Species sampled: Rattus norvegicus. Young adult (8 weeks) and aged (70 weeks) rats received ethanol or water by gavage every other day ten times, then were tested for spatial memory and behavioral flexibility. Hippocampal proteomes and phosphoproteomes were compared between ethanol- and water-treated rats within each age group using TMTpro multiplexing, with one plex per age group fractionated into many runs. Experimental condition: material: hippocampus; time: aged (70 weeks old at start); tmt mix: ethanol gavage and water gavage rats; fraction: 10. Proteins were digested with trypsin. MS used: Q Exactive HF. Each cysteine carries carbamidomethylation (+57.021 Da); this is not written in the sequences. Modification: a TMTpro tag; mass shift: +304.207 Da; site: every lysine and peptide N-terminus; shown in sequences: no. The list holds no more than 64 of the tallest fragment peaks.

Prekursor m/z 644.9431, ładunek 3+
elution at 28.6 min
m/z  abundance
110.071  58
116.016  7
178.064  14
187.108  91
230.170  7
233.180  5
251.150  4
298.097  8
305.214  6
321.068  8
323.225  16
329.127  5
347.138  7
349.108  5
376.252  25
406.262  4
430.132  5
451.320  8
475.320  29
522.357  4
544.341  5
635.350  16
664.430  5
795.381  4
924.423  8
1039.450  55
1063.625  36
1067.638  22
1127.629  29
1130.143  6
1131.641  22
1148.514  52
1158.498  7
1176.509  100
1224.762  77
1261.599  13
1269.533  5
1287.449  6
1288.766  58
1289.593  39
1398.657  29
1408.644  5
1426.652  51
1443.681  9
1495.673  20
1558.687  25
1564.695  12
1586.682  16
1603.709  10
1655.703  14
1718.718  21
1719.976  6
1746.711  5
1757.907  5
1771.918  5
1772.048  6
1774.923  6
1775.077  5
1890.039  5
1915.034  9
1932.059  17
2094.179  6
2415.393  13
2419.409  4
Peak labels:
y2: 187.108
y3: 347.138
b1: 376.252
b2: 475.320
b3: 635.350
b4: 795.381
b5: 924.423
b6: 1039.450
b7: 1176.509
b8: 1289.593
b9: 1426.652
b10: 1586.682
b11: 1746.711
y3-H2O: 329.127
b7-H2O: 1158.498
b9-H2O: 1408.644
a7: 1148.514
a8: 1261.599
a9: 1398.657
a10: 1558.687
a11: 1718.718
int(HI): 251.150
int(HC): 298.097
int(CC): 321.068
imm H: 110.071
intact tag: 305.214
ID: AVCCEDHIHCCPA
P(correct): 99%
PTMs: only the fixed ones | Theoretical neutral mass: 1931.8071 Da | Organism: Rattus norvegicus | Precursor neutral mass: 1931.807 Da | Peptide ends: one end was not made by the enzyme | Residues whose order the peaks leave open: P12-A13